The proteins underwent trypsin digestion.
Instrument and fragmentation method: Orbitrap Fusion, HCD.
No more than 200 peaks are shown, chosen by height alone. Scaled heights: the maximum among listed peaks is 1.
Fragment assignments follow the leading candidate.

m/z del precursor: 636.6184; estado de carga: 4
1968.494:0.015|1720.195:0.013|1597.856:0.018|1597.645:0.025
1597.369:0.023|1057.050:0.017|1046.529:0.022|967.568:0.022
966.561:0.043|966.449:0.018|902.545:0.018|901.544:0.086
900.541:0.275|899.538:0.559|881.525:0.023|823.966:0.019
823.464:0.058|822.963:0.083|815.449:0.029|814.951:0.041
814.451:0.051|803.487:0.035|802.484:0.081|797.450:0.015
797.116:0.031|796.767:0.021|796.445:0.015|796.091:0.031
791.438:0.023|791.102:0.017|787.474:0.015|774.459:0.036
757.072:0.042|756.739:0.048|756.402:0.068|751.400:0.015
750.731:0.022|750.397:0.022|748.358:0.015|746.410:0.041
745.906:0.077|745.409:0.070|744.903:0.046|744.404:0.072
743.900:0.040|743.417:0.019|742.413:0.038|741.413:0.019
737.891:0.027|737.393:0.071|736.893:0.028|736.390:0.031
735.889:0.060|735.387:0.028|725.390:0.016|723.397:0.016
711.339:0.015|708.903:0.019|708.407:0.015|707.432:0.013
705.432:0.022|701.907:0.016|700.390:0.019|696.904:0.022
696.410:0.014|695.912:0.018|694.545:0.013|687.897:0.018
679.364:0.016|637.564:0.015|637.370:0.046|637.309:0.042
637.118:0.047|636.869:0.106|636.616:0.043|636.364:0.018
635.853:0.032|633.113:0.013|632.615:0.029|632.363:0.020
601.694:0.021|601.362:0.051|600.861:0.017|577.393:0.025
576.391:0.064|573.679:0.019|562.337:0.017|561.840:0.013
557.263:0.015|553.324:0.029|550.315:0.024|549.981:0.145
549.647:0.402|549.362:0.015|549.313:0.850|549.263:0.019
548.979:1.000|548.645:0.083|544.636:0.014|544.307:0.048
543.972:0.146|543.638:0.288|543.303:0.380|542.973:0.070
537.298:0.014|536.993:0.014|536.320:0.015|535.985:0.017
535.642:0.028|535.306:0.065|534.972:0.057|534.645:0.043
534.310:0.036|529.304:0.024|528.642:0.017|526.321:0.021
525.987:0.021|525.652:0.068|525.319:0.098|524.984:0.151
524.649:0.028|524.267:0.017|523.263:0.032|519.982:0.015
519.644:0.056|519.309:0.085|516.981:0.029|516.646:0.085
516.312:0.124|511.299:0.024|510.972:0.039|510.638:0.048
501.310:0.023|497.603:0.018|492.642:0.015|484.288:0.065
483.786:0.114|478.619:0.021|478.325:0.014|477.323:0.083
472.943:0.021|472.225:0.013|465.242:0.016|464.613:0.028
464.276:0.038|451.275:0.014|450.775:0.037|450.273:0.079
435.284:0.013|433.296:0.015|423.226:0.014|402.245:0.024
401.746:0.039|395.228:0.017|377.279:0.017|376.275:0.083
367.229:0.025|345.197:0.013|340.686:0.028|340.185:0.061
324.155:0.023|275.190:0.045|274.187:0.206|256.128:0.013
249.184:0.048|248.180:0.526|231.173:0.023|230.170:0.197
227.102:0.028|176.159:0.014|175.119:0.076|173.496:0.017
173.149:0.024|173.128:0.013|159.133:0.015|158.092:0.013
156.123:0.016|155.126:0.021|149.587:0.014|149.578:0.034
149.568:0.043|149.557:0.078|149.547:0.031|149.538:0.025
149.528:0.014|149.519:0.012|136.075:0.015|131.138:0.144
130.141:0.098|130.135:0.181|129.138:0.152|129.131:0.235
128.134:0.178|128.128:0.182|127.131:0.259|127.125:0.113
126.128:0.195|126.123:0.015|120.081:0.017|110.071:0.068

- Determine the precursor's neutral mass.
  Multiplying (m/z − 1.00728) by 4 gives a neutral mass of 2542.444 Da.

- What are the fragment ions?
  b10³⁺ = 548.979, b10³⁺ iso1 = 549.313, y6 = 899.538, b10³⁺ iso2 = 549.647, y6 iso1 = 900.541, reporter = 127.131, reporter = 129.131, whole tag = 230.170, reporter = 126.128, reporter = 128.128, reporter = 130.135, reporter = 128.134, reporter = 129.138, b10³⁺ iso3 = 549.981, reporter = 131.138, b4²⁺ = 483.786, reporter = 127.125, precursor⁴⁺ iso1 = 636.869, reporter = 130.141, y6 iso2 = 901.544, b10²⁺ = 822.963, y1 = 376.275, y2 = 477.323, y5 = 802.484, y6²⁺ = 450.273, b4²⁺ iso1 = 484.288, y3 = 576.391, b10²⁺ iso1 = 823.464, b10-NH3²⁺ = 814.451, b6-H2O²⁺ = 601.362, b9³⁺ = 510.638, precursor⁴⁺ iso2 = 637.118, precursor⁴⁺ iso3 = 637.370, precursor⁴⁺ = 636.616, b4 = 966.561, b10-NH3²⁺ iso1 = 814.951, y5²⁺ = 401.746, b9³⁺ iso1 = 510.972, y6²⁺ iso1 = 450.775, y5 iso1 = 803.487, int. PGRPD = 523.263, precursor-NH3⁴⁺ iso1 = 632.615, b5-NH3²⁺ = 553.324, b10-NH3²⁺ iso2 = 815.449, y3 iso1 = 577.393, y5²⁺ iso1 = 402.245, whole tag iso1 = 231.173, int. PPE = 324.155, y6-H2O = 881.525, y4 = 705.432, b4 iso1 = 967.568, precursor-NH3⁴⁺ = 632.363, b8-NH3²⁺ iso1 = 708.903, b10²⁺ iso2 = 823.966, y6 iso3 = 902.545, b5²⁺ iso1 = 562.337, y1 iso1 = 377.279, int. PPEVT = 524.267, b15³⁺ = 723.397, b8-NH3²⁺ = 708.407, reporter = 126.123, immonium Y = 136.075, int. PPEV = 423.226, y6²⁺ iso2 = 451.275, y2 iso1 = 478.325, b5²⁺ = 561.840

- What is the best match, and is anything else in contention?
  (+229.16)-TK(+229.16)YDRPGRPDPPEVTK(+229.16) 0.99

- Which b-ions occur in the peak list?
  b4, b5, b9, b10 and b15.